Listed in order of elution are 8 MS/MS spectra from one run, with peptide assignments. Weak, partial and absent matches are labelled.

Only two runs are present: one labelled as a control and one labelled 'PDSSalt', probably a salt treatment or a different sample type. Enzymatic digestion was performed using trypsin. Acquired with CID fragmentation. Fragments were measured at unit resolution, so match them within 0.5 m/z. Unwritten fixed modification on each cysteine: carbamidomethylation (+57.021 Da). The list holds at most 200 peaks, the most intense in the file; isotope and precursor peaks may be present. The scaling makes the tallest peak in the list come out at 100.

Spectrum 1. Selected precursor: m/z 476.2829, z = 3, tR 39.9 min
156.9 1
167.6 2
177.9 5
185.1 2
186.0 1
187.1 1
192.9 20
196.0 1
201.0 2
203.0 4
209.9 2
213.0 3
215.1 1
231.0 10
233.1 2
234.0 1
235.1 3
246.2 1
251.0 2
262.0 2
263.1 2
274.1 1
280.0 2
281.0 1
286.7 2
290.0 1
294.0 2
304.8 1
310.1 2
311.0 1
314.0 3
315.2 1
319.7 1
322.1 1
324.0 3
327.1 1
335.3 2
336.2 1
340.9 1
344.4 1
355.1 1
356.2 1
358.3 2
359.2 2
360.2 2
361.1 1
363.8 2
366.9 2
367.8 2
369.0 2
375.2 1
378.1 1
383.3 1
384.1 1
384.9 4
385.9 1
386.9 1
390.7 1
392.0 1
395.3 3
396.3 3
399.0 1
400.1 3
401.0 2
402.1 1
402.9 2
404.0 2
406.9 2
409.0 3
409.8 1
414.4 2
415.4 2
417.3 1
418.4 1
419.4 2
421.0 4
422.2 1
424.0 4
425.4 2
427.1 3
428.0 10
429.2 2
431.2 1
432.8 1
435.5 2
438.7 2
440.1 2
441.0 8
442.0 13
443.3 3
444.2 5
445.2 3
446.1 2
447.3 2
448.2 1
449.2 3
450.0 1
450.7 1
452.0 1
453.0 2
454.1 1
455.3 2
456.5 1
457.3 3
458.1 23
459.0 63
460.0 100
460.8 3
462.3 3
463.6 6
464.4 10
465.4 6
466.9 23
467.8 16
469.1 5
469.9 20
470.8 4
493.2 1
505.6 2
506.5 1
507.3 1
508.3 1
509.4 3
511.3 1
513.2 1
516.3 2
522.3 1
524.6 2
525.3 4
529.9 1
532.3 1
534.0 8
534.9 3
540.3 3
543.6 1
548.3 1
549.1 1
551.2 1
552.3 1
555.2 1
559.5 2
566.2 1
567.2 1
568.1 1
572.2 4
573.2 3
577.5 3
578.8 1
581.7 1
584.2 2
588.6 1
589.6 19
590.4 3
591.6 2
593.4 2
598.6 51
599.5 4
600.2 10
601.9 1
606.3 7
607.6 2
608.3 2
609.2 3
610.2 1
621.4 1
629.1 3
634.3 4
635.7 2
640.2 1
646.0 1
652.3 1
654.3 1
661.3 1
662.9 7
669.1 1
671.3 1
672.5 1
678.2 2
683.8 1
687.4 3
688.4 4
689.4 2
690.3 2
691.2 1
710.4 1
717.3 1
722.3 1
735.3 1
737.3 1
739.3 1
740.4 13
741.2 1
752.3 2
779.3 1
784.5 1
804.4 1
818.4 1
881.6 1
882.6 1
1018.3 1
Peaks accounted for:
mz,ion
459.0,y4
572.2,y5 +L
534.0,y10++
598.6,y11++ +E
662.9,y12++ +E
231.0,b2 +TE
428.0,b8++
213.0,b2-H2O
203.0,a2
441.0,y8++ or y4-H2O
589.6,y11-H2O++ or y11-NH3++
469.9,prec-H2O+++
Sequences that fit:
  TEEGKPLVLNVVK via the M+1 peak 0.95

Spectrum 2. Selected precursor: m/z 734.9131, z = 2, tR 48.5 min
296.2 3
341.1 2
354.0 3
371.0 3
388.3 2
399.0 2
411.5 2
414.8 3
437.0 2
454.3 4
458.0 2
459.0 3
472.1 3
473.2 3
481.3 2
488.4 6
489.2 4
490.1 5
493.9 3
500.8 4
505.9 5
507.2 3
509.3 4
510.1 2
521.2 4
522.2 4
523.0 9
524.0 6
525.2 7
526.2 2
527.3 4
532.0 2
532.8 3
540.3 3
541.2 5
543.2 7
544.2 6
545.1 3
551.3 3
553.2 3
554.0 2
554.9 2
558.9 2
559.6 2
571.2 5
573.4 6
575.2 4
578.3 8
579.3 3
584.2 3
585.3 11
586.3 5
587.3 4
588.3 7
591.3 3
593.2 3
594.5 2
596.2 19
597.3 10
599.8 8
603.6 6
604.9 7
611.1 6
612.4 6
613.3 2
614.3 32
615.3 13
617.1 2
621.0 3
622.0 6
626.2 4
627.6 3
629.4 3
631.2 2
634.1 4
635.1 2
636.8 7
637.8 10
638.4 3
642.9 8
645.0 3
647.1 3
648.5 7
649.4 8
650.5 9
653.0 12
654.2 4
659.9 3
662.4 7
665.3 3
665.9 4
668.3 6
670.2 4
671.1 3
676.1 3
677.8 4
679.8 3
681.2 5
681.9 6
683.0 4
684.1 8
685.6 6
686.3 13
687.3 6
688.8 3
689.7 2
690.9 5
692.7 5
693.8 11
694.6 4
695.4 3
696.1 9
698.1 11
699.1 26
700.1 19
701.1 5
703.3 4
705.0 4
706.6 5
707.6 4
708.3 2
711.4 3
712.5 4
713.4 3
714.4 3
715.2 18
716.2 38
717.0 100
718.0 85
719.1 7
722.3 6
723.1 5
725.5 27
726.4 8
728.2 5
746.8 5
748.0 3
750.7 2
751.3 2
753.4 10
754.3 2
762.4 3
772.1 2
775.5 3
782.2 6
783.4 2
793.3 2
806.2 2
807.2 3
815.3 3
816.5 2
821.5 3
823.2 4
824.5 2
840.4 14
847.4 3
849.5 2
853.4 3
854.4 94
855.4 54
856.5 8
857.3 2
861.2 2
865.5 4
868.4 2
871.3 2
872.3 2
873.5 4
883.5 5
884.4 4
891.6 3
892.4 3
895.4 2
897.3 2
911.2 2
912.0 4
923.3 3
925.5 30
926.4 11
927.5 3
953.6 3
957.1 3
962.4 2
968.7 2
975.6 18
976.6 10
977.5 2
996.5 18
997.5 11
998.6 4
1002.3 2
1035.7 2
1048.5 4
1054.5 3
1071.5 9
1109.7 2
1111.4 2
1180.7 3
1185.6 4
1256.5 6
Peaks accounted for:
mz,ion
585.3,y5
686.3,y6 +T
854.4,y8 +PA
925.5,y9 +A
996.5,y10 +A
614.3,b7
711.4,b8 +P
883.5,b10 +AT
596.2,b7-H2O
725.5,prec-H2O++
615.3,b7 isotope
687.3,y6 isotope
855.4,y8 isotope
926.4,y9 isotope
997.5,y10 isotope
Sequences that fit:
  LASSLAAPATPAELR via the M+1 peak 0.99

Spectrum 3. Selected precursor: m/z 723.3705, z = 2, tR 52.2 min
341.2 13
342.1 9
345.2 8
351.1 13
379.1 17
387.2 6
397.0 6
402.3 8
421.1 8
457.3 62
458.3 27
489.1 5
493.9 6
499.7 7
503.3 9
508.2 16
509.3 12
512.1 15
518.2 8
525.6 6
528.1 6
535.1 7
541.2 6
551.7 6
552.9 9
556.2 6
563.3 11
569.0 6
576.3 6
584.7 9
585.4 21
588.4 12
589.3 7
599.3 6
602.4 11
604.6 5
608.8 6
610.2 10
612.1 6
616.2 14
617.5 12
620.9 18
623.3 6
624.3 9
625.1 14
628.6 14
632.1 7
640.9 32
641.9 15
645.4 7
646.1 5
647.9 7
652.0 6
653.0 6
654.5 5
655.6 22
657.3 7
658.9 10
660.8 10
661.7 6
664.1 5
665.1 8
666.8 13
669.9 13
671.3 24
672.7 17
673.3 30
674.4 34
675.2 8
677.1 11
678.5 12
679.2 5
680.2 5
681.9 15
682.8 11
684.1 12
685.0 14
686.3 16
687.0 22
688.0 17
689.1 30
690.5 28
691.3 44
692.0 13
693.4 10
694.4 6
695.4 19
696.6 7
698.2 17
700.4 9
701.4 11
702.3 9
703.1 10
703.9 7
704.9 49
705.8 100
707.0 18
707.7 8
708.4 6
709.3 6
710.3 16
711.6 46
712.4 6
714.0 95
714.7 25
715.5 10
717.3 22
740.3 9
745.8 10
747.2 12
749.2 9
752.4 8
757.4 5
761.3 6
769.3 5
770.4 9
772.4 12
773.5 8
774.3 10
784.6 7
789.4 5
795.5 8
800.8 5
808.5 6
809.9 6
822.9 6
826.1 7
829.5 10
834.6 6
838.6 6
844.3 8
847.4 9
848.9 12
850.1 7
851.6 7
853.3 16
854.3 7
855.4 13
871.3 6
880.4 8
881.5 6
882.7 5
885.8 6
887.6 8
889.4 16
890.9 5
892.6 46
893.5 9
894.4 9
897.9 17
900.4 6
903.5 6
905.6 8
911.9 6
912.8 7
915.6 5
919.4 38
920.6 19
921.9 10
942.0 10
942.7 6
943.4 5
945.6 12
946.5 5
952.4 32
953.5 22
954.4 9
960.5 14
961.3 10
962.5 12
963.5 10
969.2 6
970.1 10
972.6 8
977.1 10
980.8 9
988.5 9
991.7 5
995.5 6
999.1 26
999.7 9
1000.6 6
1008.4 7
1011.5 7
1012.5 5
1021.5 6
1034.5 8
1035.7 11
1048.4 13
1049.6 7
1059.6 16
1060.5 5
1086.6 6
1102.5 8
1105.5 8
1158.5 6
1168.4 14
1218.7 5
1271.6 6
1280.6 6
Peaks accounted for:
mz,ion
457.3,y4
772.4,y7 +DTV
919.4,y8 +F
1218.7,y11 +AVE
673.3,b6
889.4,b8 +DT
988.5,b9 +V
508.2,b5-H2O
770.4,b7-H2O
1280.6,b12-H2O
714.0,prec-H2O++
920.6,y8 isotope
Sequences that fit:
  EPAVEFDTVPNVK via the M+1 peak 0.75

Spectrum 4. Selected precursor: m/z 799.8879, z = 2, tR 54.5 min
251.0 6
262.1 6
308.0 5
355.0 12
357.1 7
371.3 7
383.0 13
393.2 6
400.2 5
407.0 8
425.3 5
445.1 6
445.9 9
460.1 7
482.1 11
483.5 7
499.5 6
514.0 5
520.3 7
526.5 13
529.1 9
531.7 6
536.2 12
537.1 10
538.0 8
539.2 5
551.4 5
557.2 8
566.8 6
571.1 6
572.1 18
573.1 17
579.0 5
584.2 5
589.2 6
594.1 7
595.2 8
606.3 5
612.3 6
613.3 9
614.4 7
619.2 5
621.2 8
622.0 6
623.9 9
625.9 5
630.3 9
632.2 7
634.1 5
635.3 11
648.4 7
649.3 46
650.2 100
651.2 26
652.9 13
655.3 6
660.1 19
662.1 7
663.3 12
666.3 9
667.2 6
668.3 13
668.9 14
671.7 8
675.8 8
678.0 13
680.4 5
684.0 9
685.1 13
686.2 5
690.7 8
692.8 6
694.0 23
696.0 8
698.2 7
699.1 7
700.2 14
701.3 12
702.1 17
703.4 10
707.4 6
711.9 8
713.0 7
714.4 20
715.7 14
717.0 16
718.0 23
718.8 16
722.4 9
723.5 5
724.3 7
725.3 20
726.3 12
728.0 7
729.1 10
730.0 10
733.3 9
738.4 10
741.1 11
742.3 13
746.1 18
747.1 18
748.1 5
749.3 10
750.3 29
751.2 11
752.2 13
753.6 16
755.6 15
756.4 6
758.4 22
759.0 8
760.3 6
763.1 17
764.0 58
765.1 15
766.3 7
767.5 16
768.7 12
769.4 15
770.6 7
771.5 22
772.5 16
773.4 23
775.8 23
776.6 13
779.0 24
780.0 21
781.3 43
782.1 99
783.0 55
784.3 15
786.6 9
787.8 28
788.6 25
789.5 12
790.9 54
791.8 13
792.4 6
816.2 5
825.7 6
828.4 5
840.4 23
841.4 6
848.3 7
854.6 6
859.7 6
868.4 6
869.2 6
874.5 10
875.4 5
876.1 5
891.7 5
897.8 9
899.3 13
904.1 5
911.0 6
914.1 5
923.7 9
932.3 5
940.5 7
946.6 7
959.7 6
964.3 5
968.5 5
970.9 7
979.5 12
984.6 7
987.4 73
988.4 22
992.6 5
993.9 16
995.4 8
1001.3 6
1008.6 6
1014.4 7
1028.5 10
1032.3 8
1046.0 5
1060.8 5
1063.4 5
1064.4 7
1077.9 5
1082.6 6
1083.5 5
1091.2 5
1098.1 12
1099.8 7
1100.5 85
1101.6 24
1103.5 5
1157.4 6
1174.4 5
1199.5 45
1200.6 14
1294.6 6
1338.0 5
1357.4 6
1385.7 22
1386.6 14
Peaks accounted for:
mz,ion
262.1,y2 +DK
425.3,y3 +Y
725.3,y6 +QAT
840.4,y7 +D
987.4,y8 +F
1100.5,y9 +L
1199.5,y10 +V
1385.7,y12 +N[Deamidated]A
750.3,y13++ +N
400.2,b4
612.3,b6 +VL
874.5,b8 +FD
482.1,b5-NH3
595.2,b6-NH3
742.3,b7-NH3
790.9,prec-H2O++
726.3,y6 isotope
841.4,y7 isotope
875.4,b8 isotope
988.4,y8 isotope
1101.6,y9 isotope
1200.6,y10 isotope
1386.6,y12 isotope
Sequences that fit:
  VNN[Deamidated]AVLFDQATYDK 0.60
  VN[Deamidated]NAVLFDQATYDK 0.35
The doubt is over which residue is modified.

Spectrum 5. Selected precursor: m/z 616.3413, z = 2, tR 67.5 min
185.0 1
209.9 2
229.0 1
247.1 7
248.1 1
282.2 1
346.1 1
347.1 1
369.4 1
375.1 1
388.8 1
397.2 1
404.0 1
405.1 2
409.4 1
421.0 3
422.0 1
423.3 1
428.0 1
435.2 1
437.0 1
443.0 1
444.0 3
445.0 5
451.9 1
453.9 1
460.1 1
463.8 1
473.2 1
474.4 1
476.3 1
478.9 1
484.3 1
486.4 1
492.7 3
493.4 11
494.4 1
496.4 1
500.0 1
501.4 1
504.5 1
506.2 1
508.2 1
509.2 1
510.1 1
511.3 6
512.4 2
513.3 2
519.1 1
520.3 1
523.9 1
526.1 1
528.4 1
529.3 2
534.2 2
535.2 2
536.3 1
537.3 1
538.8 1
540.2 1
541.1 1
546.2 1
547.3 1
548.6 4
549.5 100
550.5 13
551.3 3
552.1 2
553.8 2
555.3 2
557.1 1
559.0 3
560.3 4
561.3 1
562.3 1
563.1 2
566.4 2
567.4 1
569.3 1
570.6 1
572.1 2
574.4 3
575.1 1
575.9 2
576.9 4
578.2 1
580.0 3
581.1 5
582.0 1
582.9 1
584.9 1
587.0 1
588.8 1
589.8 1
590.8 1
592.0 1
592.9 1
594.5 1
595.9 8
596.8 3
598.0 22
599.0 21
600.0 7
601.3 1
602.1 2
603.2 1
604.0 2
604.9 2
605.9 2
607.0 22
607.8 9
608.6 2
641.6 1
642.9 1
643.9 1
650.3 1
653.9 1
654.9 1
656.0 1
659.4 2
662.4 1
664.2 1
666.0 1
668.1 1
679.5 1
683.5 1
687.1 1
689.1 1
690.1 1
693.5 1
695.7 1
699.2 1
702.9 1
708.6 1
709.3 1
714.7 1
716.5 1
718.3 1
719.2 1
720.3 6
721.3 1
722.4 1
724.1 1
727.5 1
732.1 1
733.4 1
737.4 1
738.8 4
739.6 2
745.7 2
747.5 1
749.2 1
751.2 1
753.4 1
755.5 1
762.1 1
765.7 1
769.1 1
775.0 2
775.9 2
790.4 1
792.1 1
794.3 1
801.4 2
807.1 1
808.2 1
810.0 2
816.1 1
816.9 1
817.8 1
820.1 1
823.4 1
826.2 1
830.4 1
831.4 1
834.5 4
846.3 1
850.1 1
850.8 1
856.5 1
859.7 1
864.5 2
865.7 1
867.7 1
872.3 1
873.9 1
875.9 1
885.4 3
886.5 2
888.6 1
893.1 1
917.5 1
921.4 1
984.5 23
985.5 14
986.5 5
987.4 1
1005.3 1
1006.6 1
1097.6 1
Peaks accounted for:
mz,ion
247.1,y2 +ID
720.3,y6
834.5,y7 +N
511.3,b5
885.4,b8 +PNY
984.5,b9 +V
493.4,b5-H2O
607.0,prec-H2O++
494.4,b5-H2O isotope
512.4,b5 isotope
721.3,y6 isotope
985.5,b9 isotope
Sequences that fit:
  ILAVNPNYVID via the M+1 peak 0.99

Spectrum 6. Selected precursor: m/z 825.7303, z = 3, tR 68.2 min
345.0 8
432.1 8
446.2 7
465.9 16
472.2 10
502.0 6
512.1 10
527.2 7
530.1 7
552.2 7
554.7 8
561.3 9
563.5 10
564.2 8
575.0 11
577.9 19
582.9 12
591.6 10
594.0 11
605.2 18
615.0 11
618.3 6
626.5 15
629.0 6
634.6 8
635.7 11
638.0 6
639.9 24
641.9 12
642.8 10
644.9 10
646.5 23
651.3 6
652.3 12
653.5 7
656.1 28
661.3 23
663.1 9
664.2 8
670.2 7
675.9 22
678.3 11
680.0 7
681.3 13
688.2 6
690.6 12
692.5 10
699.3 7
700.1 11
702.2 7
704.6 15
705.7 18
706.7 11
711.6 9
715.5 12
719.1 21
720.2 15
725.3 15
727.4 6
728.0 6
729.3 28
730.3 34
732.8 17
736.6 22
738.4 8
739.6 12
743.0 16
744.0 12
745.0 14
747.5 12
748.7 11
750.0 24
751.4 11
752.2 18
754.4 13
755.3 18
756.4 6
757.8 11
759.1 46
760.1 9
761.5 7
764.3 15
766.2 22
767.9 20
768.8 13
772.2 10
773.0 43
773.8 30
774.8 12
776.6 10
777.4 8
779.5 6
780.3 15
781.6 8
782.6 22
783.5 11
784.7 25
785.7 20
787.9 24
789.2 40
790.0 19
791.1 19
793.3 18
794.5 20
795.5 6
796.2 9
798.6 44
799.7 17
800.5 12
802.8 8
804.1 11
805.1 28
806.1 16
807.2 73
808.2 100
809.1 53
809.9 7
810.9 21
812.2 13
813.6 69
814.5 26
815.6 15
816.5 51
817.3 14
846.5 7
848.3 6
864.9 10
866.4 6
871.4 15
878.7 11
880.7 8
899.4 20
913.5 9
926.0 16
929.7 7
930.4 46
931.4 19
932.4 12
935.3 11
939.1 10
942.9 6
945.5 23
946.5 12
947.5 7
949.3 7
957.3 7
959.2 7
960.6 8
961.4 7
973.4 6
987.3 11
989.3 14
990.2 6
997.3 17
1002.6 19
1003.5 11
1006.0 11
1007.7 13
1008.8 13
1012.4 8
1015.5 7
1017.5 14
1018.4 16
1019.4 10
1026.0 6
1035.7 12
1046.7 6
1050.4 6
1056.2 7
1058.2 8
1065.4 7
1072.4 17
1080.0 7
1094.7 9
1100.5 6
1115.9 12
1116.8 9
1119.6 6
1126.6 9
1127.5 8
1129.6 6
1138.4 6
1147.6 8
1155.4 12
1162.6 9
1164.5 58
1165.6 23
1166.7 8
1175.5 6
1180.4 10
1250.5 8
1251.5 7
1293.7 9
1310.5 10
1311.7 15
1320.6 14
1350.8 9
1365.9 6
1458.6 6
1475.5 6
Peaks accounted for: -
Sequences that fit: no reliable match

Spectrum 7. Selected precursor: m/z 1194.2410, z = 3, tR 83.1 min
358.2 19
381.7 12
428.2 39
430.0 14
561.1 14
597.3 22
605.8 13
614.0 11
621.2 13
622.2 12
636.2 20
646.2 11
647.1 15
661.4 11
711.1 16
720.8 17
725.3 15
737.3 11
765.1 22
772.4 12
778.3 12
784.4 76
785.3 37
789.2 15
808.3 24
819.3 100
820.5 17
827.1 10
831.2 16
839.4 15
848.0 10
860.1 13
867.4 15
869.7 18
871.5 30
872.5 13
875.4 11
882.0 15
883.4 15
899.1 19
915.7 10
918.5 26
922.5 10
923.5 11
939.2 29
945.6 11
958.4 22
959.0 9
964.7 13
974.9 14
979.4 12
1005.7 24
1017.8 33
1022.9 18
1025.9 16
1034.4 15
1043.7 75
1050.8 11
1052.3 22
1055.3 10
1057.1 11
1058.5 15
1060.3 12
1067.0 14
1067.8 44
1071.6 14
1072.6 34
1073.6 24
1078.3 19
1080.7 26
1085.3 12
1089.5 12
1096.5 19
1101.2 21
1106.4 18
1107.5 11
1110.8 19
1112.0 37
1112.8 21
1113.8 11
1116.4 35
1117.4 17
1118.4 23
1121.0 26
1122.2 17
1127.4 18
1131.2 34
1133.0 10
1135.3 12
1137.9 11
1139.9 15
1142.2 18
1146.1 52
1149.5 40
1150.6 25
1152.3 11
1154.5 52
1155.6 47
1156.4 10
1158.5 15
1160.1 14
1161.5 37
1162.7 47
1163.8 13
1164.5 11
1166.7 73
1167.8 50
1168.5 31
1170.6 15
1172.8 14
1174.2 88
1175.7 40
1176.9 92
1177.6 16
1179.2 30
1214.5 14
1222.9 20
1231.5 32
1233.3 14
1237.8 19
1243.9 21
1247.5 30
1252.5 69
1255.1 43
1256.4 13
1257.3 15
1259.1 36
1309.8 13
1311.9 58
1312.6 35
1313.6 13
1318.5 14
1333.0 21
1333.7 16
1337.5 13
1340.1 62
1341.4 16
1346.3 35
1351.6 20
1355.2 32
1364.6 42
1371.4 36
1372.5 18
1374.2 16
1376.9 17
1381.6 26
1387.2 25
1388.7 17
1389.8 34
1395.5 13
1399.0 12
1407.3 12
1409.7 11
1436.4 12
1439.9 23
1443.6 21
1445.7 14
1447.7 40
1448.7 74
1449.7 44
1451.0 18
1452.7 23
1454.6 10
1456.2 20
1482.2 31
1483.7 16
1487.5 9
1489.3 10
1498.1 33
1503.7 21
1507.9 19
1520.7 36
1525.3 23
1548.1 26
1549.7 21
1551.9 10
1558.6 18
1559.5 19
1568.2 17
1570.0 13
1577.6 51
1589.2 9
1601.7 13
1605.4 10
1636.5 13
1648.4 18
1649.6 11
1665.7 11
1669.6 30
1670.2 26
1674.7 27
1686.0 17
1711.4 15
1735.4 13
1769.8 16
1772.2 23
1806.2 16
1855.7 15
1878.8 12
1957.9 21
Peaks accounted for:
mz,ion
428.2,y4
784.4,y8
871.5,y9 +S
1255.1,y25++
1454.6,y29++
819.3,b9
1072.6,b12 +PGV
1089.5,b23++
1311.9,b27++
1355.2,b28++ +S
1498.1,b31++ +SPT
1346.3,b28-H2O++
1389.8,b29-H2O++
958.4,y10 or y19++
785.3,y8 isotope
820.5,b9 isotope
872.5,y9 isotope
1073.6,b12 isotope
Sequences that fit:
  GPASSSNAFPGVAFGDTTVIDDALTETSSPTSAPVGR via the M+1 peak 0.60

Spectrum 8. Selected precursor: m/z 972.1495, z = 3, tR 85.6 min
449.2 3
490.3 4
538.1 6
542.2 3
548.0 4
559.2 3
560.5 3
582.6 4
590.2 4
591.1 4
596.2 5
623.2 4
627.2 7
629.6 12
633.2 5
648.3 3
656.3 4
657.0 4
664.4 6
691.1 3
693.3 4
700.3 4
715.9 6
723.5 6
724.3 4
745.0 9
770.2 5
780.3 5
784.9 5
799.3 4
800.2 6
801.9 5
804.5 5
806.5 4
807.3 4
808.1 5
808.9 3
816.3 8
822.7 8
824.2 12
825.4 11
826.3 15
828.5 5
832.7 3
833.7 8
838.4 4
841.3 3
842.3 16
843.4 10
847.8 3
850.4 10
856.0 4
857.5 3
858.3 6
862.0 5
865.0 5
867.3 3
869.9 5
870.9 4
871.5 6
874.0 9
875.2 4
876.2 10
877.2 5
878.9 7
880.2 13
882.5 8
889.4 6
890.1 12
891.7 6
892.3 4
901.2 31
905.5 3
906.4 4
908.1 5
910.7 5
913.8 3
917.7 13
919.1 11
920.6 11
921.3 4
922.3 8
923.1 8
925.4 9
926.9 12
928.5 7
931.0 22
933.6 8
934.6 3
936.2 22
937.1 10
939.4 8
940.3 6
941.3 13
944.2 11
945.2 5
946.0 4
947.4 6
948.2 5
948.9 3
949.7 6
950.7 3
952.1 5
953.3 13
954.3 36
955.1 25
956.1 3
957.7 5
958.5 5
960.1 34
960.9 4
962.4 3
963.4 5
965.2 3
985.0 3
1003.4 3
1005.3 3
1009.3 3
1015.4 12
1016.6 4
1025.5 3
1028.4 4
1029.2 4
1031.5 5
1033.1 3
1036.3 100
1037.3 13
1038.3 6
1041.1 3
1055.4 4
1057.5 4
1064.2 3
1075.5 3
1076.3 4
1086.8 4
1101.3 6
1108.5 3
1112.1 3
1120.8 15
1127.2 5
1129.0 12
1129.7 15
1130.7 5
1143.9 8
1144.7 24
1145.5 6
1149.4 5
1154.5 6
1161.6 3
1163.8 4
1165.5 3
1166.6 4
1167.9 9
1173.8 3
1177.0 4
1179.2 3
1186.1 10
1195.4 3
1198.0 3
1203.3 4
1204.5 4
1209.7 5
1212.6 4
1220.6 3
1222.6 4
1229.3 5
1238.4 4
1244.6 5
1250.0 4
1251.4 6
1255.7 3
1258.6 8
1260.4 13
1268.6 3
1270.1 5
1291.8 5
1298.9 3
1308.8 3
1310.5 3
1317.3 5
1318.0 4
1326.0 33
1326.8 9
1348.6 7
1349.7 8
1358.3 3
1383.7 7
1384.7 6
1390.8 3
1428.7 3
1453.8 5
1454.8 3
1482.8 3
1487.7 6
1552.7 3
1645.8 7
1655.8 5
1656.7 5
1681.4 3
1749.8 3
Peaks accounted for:
mz,ion
804.5,y7
917.7,y8 +L
1031.5,y9 +N
629.6,y11++ +PE
816.3,y15++
874.0,y16++ +D
1036.3,y19++ +PNL
1129.0,y20++ +W
1186.1,y21++ +L
656.3,b6
842.3,b7 +W
939.4,b8 +P
1166.6,b10 +NL
1655.8,b15
941.3,b17++ +PE
1326.0,b24++
843.4,b7 isotope
940.3,b8 isotope
1656.7,b15 isotope
Sequences that fit:
  AQNTQLWPNLDADTSPENLLTTLNDK via the M+2 peak 0.90